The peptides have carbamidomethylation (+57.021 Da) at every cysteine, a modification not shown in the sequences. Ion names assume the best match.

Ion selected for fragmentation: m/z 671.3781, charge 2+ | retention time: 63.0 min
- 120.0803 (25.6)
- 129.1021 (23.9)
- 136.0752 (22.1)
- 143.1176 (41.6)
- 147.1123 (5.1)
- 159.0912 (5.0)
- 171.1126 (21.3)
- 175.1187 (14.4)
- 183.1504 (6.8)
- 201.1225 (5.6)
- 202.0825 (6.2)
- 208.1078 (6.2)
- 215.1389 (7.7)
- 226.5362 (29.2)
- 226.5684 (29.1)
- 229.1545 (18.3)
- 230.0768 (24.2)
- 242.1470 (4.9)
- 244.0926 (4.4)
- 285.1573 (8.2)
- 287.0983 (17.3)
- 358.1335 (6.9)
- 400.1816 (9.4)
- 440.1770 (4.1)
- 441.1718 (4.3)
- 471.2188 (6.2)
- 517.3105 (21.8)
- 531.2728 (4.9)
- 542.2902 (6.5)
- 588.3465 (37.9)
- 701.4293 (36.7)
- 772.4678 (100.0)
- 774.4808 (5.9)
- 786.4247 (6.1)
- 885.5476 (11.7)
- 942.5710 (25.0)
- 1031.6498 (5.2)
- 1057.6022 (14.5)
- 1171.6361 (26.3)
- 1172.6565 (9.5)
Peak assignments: y8+ = 772.4678, a2+ = 143.1176, y6+ = 588.3465, y7+ = 701.4293, y12+ = 1171.6361, y10+ = 942.5710, internal ND = 230.0768, y5+ = 517.3105, b2+ = 171.1126, internal NDG = 287.0983, y11+ = 1057.6022, y1+ = 175.1187, y9+ = 885.5476, b4+ = 400.1816, b3+ = 285.1573, internal ND-CO = 202.0825, b5-NH3+ = 440.1770
Potential peptides: {"AVNDGIAIAGVVSR": 0.99}
Modified residues: none; Elemental formula: C57H100N18O19; Monoisotopic mass: 1340.7412 Da; Share of listed intensity explained: 63%; Organism: Fervidobacterium changbaicum; Residues the ladder does not order: A1-V2, G10-S13

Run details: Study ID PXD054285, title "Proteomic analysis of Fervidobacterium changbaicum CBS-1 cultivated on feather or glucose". The biological material was derived from Fervidobacterium changbaicum. Recorded for this sample: strain: CBS-1; genome: CP026721. Proteins were proteolysed with trypsin. The experiment used Orbitrap Exploris 480 as its mass spectrometer.